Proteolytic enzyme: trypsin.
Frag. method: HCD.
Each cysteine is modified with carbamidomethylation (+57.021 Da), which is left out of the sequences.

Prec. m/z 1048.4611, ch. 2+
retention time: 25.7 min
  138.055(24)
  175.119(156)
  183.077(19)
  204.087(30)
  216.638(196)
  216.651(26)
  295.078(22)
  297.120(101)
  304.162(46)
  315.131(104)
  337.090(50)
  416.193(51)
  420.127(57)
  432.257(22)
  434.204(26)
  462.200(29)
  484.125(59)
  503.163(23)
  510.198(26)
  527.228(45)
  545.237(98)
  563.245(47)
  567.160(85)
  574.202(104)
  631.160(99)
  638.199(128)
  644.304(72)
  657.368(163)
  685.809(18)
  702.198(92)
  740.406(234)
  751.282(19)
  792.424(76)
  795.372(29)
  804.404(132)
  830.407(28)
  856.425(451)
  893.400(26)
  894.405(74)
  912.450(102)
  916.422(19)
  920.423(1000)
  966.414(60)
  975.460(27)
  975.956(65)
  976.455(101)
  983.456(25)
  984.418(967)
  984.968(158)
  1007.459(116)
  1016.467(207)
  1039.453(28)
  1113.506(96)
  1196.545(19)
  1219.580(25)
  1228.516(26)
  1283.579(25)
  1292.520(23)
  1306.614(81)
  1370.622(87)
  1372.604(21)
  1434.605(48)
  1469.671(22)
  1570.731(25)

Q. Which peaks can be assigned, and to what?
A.
175.119 y1
304.162 y2
432.257 y3
657.368 y5
804.404 y6
976.455 y8
1113.506 y9
1434.605 y12
315.131 b3
462.200 b4
563.245 b5
1292.520 b12
740.406 y6-CH4SO
912.450 y8-CH4SO
1196.545 y10-CH4SO
1283.579 y11-CH4SO
1370.622 y12-CH4SO
1570.731 y14-CH4SO
183.077 b2-H2O
297.120 b3-H2O
545.237 b5-H2O
644.304 b6-H2O
1228.516 b12-CH4SO
434.204 a4
1016.467 p-CH4SO++
1039.453 p-H2O++

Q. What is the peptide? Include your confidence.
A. EANFTVSSM(+15.99)HGDM(+15.99)PQKER (0.99)

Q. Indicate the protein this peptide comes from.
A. Eukaryotic initiation factor 4A-III (eif4a3, Q7ZVA6, Danio rerio), residues 294 to 311 (not unique: other genes encoding it, 1).

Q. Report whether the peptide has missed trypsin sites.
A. Uncut after K16; total 1.

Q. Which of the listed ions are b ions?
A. b3, b4, b5 and b12.

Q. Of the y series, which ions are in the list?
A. y1, y2, y3, y5, y6, y8, y9 and y12.